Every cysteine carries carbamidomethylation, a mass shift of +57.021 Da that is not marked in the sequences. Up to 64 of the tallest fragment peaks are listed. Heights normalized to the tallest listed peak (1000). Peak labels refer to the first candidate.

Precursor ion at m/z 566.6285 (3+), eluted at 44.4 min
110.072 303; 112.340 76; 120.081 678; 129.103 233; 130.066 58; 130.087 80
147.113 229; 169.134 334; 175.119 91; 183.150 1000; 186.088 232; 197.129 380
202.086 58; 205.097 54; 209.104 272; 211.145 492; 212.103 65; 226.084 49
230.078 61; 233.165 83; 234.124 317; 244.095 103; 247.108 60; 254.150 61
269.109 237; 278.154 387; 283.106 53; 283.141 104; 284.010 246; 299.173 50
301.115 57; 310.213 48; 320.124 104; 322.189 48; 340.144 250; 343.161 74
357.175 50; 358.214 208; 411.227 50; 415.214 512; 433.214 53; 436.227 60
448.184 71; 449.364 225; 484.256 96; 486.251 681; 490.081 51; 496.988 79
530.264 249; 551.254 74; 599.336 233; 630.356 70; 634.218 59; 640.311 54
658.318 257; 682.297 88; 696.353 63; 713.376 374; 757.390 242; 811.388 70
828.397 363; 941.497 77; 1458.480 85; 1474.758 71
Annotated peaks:
m/z 147.11: y1 +K
m/z 278.15: y2 +M
m/z 415.21: y3 +H
m/z 486.25: y4 +A
m/z 599.34: y5 +I
m/z 713.38: y6 +N
m/z 828.40: y7 +D
m/z 941.50: y8 +L
m/z 197.13: b2 +VP
m/z 310.21: b3 +I
m/z 757.39: b7
m/z 129.10: y1-H2O
m/z 130.09: y1-NH3
m/z 696.35: y6-NH3
m/z 169.13: a2
m/z 183.15: internal PI-CO
m/z 205.10: internal FG
m/z 209.10: internal AH
m/z 211.15: internal PI
m/z 230.08: internal DN
m/z 244.10: internal DQ
m/z 269.11: internal HM
m/z 299.17: internal NIA
m/z 301.12: internal GDQ
m/z 320.12: internal FGD
m/z 322.19: internal IAH
m/z 340.14: internal AHM
m/z 343.16: internal LDN
m/z 357.18: internal DQL
m/z 358.21: internal PIF
m/z 448.18: internal FGDQ
m/z 530.26: internal PIFGD
m/z 658.32: internal PIFGDQ
m/z 110.07: imm H
m/z 120.08: imm F
Putative IDs: {"VPIFGDQLDNIAHMK": 0.99}
Error: +1.8 ppm
Intensity explained: 76%
Bonds covered: 10 of 14
From protein: UDP-glucuronosyltransferase 2A3 (UGT2A3, Q6UWM9)
Protein positions: 391-405
Order taken from the database: V1-P2, F4-Q7

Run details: The analysed material came from Homo sapiens. Fragmentation type: HCD.